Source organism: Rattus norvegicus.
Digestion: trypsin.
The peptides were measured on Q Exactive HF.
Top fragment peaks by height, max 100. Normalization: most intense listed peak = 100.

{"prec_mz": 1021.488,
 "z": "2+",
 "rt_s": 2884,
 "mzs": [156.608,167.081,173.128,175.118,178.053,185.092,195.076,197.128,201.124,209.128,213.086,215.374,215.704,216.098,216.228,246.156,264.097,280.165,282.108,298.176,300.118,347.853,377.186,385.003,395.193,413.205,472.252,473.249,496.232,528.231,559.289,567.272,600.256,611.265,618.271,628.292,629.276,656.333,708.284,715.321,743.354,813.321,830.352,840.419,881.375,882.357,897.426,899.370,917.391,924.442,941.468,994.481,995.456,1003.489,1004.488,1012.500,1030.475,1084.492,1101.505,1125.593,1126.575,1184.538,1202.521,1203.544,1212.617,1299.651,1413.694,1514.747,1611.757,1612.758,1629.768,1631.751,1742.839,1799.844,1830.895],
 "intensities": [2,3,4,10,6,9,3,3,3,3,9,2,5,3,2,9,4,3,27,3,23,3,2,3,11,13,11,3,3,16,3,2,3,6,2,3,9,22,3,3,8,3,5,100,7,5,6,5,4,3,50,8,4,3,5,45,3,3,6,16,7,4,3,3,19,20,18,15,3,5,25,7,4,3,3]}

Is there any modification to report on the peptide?
No, there is none to report.

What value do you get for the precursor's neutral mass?
The value is 2040.961 Da, the product of (m/z − 1.00728) and 2.

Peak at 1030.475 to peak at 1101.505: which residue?
The residue matching the gap of 71.030 is alanine (A), residue mass 71.037.

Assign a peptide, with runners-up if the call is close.
DPSLDTNSSLATPSPSPEAR (confidence 0.99)

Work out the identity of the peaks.
int. SL-CO	173.128
y1+	175.118
a2+	185.092
b2-H2O+	195.076
int. SL	201.124
b2+	213.086
int. TN	216.098
y2+	246.156
int. PSL-H2O	280.165
b3-H2O+	282.108
int. PSL	298.176
b3+	300.118
b4-H2O+	395.193
b4+	413.205
y4+	472.252
b5+	528.231
y5+	559.289
b6-H2O+	611.265
int. PSLDTN	628.292
b6+	629.276
y6+	656.333
y7+	743.354
b8-NH3+	813.321
b8+	830.352
y8+	840.419
b9-H2O+	899.370
b9+	917.391
y9-NH3+	924.442
y9+	941.468
y10-H2O+	994.481
y10+	1012.500
b10+	1030.475
b11-NH3+	1084.492
b11+	1101.505
y11+	1125.593
b12-H2O+	1184.538
y12+	1212.617
y13+	1299.651
y14+	1413.694
y15+	1514.747
y16-H2O+	1611.757
y16-NH3+	1612.758
y16+	1629.768
y17+	1742.839

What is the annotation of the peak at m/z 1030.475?
m/z 1030.475 is due to b10+, that is, the first 10 residues (DPSLDTNSSL), charge 1+.